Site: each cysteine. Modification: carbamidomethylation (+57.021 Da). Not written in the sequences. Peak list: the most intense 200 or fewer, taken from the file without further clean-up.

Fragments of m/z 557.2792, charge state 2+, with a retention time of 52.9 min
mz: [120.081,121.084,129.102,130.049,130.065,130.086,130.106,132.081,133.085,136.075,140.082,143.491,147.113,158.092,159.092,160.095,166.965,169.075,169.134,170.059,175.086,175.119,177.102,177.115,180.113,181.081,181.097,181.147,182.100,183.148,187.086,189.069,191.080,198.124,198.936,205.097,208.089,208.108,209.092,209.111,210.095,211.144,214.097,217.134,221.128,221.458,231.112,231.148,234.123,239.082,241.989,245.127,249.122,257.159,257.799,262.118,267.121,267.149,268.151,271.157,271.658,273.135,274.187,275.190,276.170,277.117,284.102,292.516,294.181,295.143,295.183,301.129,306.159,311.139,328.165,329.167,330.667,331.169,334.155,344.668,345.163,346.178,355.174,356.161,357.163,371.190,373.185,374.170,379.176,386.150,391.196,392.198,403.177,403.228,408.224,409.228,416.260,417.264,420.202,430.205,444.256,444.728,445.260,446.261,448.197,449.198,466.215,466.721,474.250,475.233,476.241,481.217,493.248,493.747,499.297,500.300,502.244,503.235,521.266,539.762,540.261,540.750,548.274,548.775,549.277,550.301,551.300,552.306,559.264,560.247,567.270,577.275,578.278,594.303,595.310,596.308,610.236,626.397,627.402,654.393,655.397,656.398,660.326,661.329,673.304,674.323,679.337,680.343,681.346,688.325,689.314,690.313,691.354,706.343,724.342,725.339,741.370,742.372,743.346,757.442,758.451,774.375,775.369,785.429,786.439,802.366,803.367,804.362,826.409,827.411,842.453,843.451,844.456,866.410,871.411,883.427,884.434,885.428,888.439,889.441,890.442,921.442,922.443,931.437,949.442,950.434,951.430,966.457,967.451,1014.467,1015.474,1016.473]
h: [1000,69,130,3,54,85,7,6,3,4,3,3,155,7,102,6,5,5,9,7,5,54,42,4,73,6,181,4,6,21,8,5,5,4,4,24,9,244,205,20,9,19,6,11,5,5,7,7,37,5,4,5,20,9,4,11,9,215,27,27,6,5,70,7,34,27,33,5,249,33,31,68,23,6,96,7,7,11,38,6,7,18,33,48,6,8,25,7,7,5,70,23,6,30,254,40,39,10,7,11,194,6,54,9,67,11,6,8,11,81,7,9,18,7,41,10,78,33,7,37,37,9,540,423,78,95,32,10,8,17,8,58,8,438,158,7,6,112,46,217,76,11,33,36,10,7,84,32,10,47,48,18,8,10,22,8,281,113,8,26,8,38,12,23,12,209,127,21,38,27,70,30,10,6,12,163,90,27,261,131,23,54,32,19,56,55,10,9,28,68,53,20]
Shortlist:
* QPFFWNFK (firm, 99%)
Modifications: none
Mass error: -0.5 ppm
Explained intensity: 66%
Backbone bonds with an ion: 7 of 7
Protein: WD repeat and FYVE domain-containing protein 2 (WDFY2, Q96P53)
Location: 292-299
Taxon: Homo sapiens
What each peak is: imm(F) 120.081, imm(F) 13C 121.084, y1-H2O 129.102, y1-NH3 130.086, y1 147.113, imm(W) 159.092, imm(W) 13C 160.095, a2 198.124, b2-H2O 208.108, b2-NH3 209.092, b2-H2O 13C 209.111, b2-NH3 13C 210.095, internal-PF-CO 217.134, internal-NF-CO 234.123, internal-PF 245.127, internal-NF 262.118, internal-FF-CO 267.149, internal-FF-CO 13C 268.151, internal-WN-CO 273.135, y2-H2O 276.170, y2 294.181, internal-FF 295.143, y2 13C 295.183, internal-WN 301.129, internal-FW-CO 306.159, internal-FW 334.155, b3-H2O 355.174, b3-NH3 356.161, b3-NH3 13C 357.163, y5^2 371.190, b3 373.185, y3-NH3 391.196, internal-PFF 392.198, y3 408.224, y3 13C 409.228, y6^2 444.728, internal-FWN 448.197, internal-FWN 13C 449.198, y7^2 493.248, y7^2 13C 493.747, b4-H2O 502.244, precursor-H2O^2 548.274, precursor-H2O^2 13C 548.775, precursor-H2O^2 13C2 549.277, y4-NH3 577.275, internal-PFFW 578.278, y4 594.303, y4 13C 595.310, y4 13C2 596.308, b5-H2O 688.325, b5-NH3 689.314, b5-NH3 13C 690.313, y5-NH3 724.342, y5-NH3 13C 725.339, y5 741.370, y5 13C 742.372, b6-H2O 802.366, b6-H2O 13C 803.367, y6-NH3 871.411, y6 888.439, y6 13C 889.441, y6 13C2 890.442, b7-H2O 949.442, b7 967.451
Probable co-eluting peptide: RSSIPLMGFEFEVR (3+), giving y1 175.119, y2 274.187, b3 331.169, y3 403.228, b4 444.256, y4 550.301, b6 654.393, y5 679.337, b7 785.429, y6 826.409, b8 842.453, y7 883.427, y8 1014.467

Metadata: The sample originates from Homo sapiens. Fragmentation used: HCD.